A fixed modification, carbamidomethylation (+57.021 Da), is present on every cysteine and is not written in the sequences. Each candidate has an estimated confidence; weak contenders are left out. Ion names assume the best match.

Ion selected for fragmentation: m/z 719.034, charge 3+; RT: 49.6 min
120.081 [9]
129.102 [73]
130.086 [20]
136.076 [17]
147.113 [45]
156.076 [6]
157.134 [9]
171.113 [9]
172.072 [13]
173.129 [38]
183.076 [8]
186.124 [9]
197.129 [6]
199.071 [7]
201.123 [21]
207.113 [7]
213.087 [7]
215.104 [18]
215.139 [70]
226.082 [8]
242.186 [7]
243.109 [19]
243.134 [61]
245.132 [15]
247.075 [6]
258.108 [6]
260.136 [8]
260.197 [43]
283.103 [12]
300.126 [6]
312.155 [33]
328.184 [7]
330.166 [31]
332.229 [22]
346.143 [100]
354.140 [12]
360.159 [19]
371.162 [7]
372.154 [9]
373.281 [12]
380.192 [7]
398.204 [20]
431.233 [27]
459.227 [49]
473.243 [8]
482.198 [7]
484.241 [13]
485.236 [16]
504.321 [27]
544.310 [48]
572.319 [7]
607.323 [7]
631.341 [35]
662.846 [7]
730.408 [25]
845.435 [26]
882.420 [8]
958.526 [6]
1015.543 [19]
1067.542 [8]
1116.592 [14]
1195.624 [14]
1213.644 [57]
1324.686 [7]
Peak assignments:
| m/z | ion |
|---|---|
| 147.113 | y(1) |
| 332.229 | y(3) |
| 544.310 | y(5) |
| 631.341 | y(6) |
| 730.408 | y(7) |
| 845.435 | y(8) |
| 958.526 | y(9) |
| 1015.543 | y(10) |
| 1116.592 | y(11) |
| 1213.644 | y(12) |
| 607.323 | y(12)^2+ |
| 243.134 | b(2) |
| 330.166 | b(3) |
| 129.102 | y(1)-18 |
| 130.086 | y(1)-17 |
| 1195.624 | y(12)-18 |
| 1324.686 | y(13)-17 |
| 662.846 | y(13)-17^2+ |
| 312.155 | b(3)-18 |
| 215.139 | a(2) |
| 171.113 | int GL |
| 172.072 | int GN |
| 173.129 | int SI-28 |
| 186.124 | int GK |
| 201.123 | int SI |
| 213.087 | int PD |
| 215.104 | int DV |
| 243.109 | int NQ |
| 258.108 | int EAG |
| 328.184 | int LDV |
| 372.154 | int EAGN |
| 398.204 | int PDGK |
| 484.241 | int PTGLD |
Assignment: IESIEAGNQPTGLDVSPDGKK [secure]
PTMs: none; Molecular formula: C91H151N25O35; Share of listed intensity explained: 62%; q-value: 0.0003; From protein: 40-residue YVTN family beta-propeller (TDE_1227, Q73NC8); Neutral mass: 2154.080 Da; Residues the ladder does not order: I1-E2, I4-Q9, P17-D18, G19-K20

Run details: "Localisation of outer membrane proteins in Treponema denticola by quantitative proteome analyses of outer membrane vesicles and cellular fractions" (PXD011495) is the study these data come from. The sample was prepared from Treponema denticola ATCC 35405. The sample: strain: ATCC 35405. The protease here was trypsin. The data come from Q Exactive.